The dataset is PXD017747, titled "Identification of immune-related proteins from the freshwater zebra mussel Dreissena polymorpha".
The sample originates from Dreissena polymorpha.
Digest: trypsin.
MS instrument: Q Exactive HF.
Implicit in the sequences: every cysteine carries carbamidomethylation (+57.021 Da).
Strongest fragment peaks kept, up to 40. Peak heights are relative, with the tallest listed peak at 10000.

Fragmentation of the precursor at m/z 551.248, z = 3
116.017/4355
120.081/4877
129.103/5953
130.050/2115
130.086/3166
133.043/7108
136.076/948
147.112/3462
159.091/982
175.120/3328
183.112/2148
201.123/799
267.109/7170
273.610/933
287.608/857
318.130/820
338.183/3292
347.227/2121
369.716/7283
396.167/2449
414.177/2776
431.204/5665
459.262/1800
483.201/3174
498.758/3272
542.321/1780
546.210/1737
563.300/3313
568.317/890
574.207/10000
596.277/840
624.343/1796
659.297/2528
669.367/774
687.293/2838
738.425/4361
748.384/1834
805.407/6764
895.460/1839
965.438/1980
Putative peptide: HEFCLCGGQSETVK, 99%
PTMs: only the fixed ones; Cleavages seen: 9 of 13; Order taken from the database: H1-E2, G8-Q9, S10-E11, T12-V13
Ion assignments: 574.207: b4; 267.109: b2; 133.043: C(cam) immonium; 805.407: y8; 129.103: y1-H2O; 120.081: F immonium; 147.112: y1; 563.300: y5; 130.086: y1-NH3; 687.293: b5; 414.177: b3; 659.297: a5; 396.167: b3-H2O; 183.112: int TV-H2O; 347.227: y3; 965.438: y9; 748.384: y7; 546.210: a4; 287.608: b4^2+; 318.130: int SET; 201.123: int TV